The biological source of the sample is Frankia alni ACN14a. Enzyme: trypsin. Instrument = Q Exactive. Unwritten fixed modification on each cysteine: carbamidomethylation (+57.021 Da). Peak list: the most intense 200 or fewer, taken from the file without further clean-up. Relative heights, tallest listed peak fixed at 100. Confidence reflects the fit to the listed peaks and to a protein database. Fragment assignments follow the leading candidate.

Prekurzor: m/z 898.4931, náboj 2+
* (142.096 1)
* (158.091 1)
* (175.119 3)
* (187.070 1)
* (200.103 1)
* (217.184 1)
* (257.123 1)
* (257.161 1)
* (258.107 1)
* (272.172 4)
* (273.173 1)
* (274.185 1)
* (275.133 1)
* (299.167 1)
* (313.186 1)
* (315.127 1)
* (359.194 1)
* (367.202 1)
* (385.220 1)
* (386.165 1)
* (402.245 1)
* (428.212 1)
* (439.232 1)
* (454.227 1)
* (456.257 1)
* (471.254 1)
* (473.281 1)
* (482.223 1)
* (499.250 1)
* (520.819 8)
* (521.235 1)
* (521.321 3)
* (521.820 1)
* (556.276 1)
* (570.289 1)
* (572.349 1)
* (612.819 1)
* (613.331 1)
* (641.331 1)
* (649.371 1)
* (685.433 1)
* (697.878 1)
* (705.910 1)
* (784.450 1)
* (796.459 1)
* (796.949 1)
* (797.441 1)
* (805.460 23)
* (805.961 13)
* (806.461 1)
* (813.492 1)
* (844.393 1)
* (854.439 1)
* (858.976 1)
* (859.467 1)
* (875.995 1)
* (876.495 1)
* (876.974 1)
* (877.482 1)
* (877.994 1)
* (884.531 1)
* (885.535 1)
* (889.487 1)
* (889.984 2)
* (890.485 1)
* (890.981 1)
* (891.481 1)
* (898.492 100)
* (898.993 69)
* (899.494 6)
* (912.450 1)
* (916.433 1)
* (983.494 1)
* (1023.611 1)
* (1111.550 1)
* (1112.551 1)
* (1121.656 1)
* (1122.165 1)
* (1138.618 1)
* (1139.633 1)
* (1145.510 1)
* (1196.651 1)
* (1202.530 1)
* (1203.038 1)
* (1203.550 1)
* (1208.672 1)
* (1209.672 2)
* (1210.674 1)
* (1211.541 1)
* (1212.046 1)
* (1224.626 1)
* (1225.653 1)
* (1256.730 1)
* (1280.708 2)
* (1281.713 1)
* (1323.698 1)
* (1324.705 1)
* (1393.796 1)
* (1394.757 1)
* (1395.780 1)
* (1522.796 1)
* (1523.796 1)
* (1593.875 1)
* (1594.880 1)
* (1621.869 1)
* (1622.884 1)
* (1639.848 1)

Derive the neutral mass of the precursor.
Applying (m/z − 1.00728) × 2 yields 1794.972 Da.

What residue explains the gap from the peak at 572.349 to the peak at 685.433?
That is a gap of 113.084, so it matches leucine or isoleucine (L/I) (residue mass 113.084).

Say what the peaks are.
y1 +R: 175.119
y2 +V: 274.185
y3 +Q: 402.245
y4 +A: 473.281
y5 +V: 572.349
y6 +I: 685.433
y7 +Q: 813.492
y8 +A: 884.531
y9 2+ +R: 520.819
y12 2+ +AAD: 649.371
y13 2+ +L: 705.910
y15 2+ +AQ: 805.460
b2 +AD: 187.070
b3 +A: 258.107
b4 +Q: 386.165
b5 +L: 499.250
b6 +A: 570.289
b7 +A: 641.331
b9 +DR: 912.450
b10 +A: 983.494
b11 +Q: 1111.550
b11 2+: 556.276
b12 +I: 1224.626
b12 2+: 612.819
b13 +V: 1323.698
b14 2+ +A: 697.878
b15 +Q: 1522.796
b16 +V: 1621.869
y1-NH3: 158.091
y2-NH3: 257.161
y3-NH3: 385.220
y4-NH3: 456.257
y7-NH3: 796.459
y9-NH3: 1023.611
y10-NH3: 1138.618
y11-H2O: 1208.672
y11-NH3: 1209.672
y12-NH3: 1280.708
y13-NH3: 1393.796
y15-NH3 2+: 796.949
b5-NH3: 482.223
a5: 471.254
a7: 613.331
a16: 1593.875
precursor-H2O 2+: 889.487
precursor-NH3 2+: 889.984
precursor 2+: 898.492
internal AQ: 200.103
internal AQL: 313.186
internal DAQ: 315.127
internal DAQL: 428.212
y9 2+ M+1: 521.321
y9 2+ M+2: 521.820
y15 2+ M+1: 805.961
y15 2+ M+2: 806.461
y8 M+1: 885.535
precursor-NH3 2+ M+1: 890.485
precursor-NH3 2+ M+2: 890.981
precursor-NH3 2+ M+3: 891.481
precursor 2+ M+1: 898.993
precursor 2+ M+2: 899.494
b11 M+1: 1112.551
y11-NH3 M+1: 1210.674
y12-NH3 M+1: 1281.713
b13 M+1: 1324.705
b15 M+1: 1523.796
a16 M+1: 1594.880
b16 M+1: 1622.884

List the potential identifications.
ADAQLAADRAQIVAQVR
Conf.: 99%

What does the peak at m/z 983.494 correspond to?
Ion b10 is the peak at m/z 983.494: the first 10 residues (ADAQLAADRA), charge 1+.